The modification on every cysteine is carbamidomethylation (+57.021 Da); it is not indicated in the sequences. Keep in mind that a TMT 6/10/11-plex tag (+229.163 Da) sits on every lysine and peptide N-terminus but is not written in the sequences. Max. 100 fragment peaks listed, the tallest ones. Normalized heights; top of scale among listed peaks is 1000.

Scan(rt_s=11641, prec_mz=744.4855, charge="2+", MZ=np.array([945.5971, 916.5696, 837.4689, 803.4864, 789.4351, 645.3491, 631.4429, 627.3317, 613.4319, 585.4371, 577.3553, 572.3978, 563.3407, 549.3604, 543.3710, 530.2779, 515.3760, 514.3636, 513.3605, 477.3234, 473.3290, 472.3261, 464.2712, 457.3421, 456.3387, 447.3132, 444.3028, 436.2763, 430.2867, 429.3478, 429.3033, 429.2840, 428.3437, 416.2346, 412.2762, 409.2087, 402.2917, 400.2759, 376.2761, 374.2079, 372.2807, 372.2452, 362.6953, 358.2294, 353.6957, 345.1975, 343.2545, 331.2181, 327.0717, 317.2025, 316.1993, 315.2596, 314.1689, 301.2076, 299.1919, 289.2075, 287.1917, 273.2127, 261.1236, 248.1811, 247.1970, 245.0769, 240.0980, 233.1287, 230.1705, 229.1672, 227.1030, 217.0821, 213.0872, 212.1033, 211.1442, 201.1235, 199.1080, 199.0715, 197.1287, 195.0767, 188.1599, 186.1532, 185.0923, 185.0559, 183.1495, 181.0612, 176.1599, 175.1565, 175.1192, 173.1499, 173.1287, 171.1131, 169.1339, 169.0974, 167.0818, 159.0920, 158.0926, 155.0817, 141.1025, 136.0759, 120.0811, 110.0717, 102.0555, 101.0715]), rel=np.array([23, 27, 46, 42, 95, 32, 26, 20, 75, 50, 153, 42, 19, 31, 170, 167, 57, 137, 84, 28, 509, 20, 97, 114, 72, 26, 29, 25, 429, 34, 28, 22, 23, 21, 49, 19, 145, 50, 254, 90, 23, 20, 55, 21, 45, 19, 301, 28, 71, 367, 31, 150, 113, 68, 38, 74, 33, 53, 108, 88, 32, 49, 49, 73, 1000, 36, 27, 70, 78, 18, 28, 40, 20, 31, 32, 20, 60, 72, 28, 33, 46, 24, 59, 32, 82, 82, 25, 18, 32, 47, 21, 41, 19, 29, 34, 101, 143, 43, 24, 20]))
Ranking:
1. SLLPYIVPK: 99%
Molecular formula: C67[13C]8H124N12[15N]2O16 | Calculated mass: 1486.9529 Da | Precursor error: +2.4 ppm | Bonds covered: 7 of 8 | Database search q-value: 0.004 | Protein's organism: Emiliania huxleyi | Precursor neutral mass: 1486.956 Da | Order not shown by the fragments: P4-Y5
Fragment assignments: y1 (376.2761) | y2 (473.3290) | y3 (572.3978) | y6 (945.5971) | b1 (317.2025) | b2 (430.2867) | b3 (543.3710) | b5 (803.4864) | b6 (916.5696) | b2-18 (412.2762) | a1 (289.2075) | a2 (402.2917) | a3 (515.3760) | LPY internal (374.2079) | Imm-Y (136.0759) | cleaved tag (230.1705)

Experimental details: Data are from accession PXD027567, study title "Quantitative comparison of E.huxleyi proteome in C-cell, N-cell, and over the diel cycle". Sample species: Emiliania huxleyi. Digestion was done with trypsin. Data were collected with HCD fragmentation on Q Exactive HF.